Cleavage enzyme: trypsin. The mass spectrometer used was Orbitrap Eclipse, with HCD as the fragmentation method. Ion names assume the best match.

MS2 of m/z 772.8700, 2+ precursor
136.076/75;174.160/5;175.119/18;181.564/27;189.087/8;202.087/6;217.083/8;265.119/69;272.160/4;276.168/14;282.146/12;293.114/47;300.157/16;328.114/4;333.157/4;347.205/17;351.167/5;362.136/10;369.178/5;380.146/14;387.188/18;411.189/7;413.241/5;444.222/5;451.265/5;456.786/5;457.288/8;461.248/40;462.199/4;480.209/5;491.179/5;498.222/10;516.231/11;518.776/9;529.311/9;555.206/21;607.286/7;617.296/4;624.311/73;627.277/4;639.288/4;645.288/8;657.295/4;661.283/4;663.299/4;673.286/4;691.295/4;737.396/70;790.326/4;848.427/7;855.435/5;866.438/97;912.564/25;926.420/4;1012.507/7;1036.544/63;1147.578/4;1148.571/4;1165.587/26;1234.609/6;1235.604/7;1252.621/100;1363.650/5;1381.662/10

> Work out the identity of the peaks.
175.119: y1 +R, 276.168: y2 +T, 347.205: y3 +A, 461.248: y4 +N, 624.311: y5 +Y, 737.396: y6 +L, 866.438: y7 +E, 1036.544: y8 +K(ac), 518.776: y8++, 1165.587: y9 +E, 1252.621: y10 +S, 1381.662: y11 +E, 293.114: b2 +YE, 380.146: b3 +S, 444.222: y4-NH3, 607.286: y5-NH3, 848.427: y7-H2O, 1147.578: y9-H2O, 1148.571: y9-NH3, 1234.609: y10-H2O, 1235.604: y10-NH3, 1363.650: y11-H2O, 362.136: b3-H2O, 491.179: b4-H2O, 661.283: b5-H2O, 790.326: b6-H2O, 265.119: a2, 189.087: int(ES-CO), 217.083: int(ES), 272.160: int(EK(ac)-CO), 282.146: int(EK(ac)-H2O), 300.157: int(EK(ac)), 369.178: int(SEK(ac)-H2O), 387.188: int(SEK(ac)), 413.241: int(K(ac)EL), 516.231: int(ESEK(ac)), 136.076: imm. Y

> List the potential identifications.
YESEK(ac)ELYNATR
Match confidence: 99%
Alternatives: none

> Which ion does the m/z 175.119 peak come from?
At m/z 175.119: y1, corresponding to the last residue (R), charge 1+.

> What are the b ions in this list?
b2 and b3.

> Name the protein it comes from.
Non-histone chromosomal protein 6B (NHP6B, P11633), residues 87 to 98.

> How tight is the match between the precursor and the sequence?
The calculated value is m/z 772.8650, and the resulting error is +6.5 ppm.